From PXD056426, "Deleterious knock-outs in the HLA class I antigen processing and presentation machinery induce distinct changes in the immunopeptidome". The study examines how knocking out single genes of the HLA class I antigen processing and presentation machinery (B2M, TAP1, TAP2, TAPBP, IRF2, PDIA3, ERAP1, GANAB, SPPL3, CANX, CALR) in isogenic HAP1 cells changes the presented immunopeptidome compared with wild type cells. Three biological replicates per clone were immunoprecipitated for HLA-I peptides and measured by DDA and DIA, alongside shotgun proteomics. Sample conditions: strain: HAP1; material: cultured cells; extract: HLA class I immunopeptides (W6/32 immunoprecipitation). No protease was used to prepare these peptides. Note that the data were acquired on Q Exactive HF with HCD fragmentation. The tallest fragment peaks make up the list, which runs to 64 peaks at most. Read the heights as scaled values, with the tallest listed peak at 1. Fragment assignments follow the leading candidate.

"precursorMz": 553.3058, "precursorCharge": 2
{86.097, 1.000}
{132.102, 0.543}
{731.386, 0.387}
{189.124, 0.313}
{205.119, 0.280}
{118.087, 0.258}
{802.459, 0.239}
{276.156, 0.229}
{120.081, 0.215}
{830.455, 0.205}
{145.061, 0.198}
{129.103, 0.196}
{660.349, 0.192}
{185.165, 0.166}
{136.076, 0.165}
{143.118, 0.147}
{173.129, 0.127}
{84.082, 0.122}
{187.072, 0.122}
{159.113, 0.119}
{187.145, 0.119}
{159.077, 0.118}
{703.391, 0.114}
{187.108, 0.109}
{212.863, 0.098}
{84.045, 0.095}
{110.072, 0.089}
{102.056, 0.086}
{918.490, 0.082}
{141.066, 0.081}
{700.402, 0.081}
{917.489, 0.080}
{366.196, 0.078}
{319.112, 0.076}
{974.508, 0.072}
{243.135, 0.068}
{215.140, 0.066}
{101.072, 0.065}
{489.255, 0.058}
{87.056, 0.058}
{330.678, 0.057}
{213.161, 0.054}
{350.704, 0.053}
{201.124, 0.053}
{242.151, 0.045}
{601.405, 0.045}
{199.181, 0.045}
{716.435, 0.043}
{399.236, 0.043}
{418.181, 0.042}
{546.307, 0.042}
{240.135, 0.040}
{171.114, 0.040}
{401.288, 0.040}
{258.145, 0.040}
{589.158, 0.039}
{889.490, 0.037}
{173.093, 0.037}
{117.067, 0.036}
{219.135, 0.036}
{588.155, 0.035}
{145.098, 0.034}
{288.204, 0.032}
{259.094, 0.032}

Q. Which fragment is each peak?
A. 84.045 [Imm-E-H2O]; 86.097 [Imm-L/I]; 87.056 [Imm-N]; 102.056 [Imm-E]; 117.067 [SG-CO internal]; 120.081 [Imm-F]; 132.102 [y1]; 145.061 [SG internal]; 159.113 [VS-CO internal]; 171.114 [y2-H2O]; 187.108 [VS internal]; 189.124 [y2]; 215.140 [EL-CO internal]; 243.135 [EL internal]; 258.145 [y3-H2O]; 276.156 [y3]; 330.678 [b5^2+]; 366.196 [b6^2+]; 399.236 [b3]; 546.307 [b4]; 660.349 [b5]; 703.391 [a6]; 731.386 [b6]; 802.459 [a7]; 830.455 [b7]; 889.490 [a8]; 917.489 [b8]; 918.490 [b8 isotope]; 974.508 [b9]

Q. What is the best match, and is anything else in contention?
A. {"RELFNAVSGL": "99%"}

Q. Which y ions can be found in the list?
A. y1, y2 and y3.

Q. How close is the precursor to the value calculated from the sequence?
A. The calculated value is m/z 553.3037, and the resulting error is +3.9 ppm.